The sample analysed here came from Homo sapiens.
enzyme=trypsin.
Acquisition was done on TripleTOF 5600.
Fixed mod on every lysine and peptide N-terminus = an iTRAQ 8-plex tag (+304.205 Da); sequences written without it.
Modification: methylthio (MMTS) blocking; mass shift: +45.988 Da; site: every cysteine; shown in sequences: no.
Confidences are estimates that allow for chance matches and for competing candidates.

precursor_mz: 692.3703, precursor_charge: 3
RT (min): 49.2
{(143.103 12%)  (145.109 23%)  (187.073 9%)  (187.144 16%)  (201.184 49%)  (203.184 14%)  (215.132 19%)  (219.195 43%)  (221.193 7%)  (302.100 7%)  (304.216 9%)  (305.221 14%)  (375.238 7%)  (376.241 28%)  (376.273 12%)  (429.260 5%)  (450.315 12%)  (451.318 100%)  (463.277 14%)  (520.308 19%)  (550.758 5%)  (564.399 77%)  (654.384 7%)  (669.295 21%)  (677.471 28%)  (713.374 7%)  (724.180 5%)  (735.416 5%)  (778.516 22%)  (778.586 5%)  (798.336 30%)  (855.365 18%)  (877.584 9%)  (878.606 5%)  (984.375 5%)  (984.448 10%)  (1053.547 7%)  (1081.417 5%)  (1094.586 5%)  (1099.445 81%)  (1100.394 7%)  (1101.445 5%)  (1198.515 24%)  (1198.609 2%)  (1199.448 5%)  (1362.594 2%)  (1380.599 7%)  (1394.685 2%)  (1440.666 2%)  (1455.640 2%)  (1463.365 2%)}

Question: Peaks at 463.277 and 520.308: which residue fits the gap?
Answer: gap=57.031; residue=glycine (G); residue mass=57.021

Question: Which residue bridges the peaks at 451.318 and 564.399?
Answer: The observed gap, 113.081, agrees with the residue mass of leucine or isoleucine (L/I), 113.084.

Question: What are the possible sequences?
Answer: ASGCEGEDVVTLLK (0.99)

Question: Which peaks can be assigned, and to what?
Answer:
int. EG	187.07
int. GED	302.10
y1	451.32
b2	463.28
b3	520.31
y2	564.40
b4	669.30
b5	798.34
b6	855.37
b8-H2O	1081.42
b8	1099.45
b9	1198.52
b11-H2O	1380.60

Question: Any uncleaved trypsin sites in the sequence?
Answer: Missed cleavages: none.

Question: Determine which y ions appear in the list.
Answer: y1 and y2.